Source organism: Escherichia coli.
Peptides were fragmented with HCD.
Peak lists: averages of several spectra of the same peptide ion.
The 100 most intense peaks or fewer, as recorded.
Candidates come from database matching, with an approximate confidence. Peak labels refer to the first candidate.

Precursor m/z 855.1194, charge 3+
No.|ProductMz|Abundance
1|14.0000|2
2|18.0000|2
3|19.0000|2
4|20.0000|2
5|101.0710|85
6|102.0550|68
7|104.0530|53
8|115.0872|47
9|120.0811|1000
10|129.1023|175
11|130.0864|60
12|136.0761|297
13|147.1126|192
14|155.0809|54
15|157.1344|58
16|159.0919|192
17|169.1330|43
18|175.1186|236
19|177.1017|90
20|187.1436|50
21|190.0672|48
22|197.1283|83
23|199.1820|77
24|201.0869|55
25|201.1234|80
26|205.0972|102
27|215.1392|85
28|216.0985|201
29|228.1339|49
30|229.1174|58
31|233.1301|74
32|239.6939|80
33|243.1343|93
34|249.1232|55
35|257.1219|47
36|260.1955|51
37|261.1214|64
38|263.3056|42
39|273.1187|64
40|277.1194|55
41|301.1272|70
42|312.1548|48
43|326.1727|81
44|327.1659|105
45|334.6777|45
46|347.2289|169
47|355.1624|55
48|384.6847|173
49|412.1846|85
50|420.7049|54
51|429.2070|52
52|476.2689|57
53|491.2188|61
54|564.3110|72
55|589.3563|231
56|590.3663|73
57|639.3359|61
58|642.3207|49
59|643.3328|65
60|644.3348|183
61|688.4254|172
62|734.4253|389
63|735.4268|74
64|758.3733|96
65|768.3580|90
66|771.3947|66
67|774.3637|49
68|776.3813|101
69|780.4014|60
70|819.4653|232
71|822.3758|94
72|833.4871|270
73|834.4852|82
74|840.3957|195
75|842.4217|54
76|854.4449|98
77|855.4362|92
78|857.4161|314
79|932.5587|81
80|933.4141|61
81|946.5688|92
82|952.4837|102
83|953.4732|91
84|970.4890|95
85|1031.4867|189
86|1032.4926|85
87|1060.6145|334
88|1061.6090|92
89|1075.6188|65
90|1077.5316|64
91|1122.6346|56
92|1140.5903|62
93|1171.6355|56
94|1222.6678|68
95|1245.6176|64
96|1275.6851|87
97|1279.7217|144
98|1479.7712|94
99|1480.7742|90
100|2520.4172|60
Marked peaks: 147.1126: y1 +K | 260.1955: y2 +I | 347.2289: y3 +S | 476.2689: y4 +E | 589.3563: y5 +L | 688.4254: y6 +V | 819.4653: y7 +M | 932.5587: y8 +I | 1060.6145: y10 +GA | 1275.6851: y12 +SQ | 1479.7712: y14 +GF | 216.0985: b2 +QS | 273.1187: b3 +G | 429.2070: b5 +VG | 129.1023: y1-H2O | 130.0864: y1-NH3 | 1171.6355: y11-NH3 | 355.1624: b4-NH3 | 412.1846: b5-NH3 | 840.3957: b10-H2O | 953.4732: b11-H2O | 101.0710: a1 | 228.1339: internal VGA | 257.1219: internal QGA | 102.0550: immonium E | 104.0530: immonium M | 120.0811: immonium F | 590.3663: y5 isotope | 1061.6090: y10 isotope | 1480.7742: y14 isotope
Ranked matches:
1. QSGVGAN[+0.9840]ATALIGFSQGAIMVLESIK: good, 85%
2. QSGVGANATALIGFSQ[+0.9840]GAIMVLESIK: speculative, 10%
The site of the modification is ambiguous.
Backbone bonds with an ion: 14 of 25 | Protein match: Esterase YpfH (ypfH, P76561) | Protein positions: 97-122 | Order taken from the database: Q1-S2, V4-G5, A6-I12, G13-F14, S15-Q16, G17-A18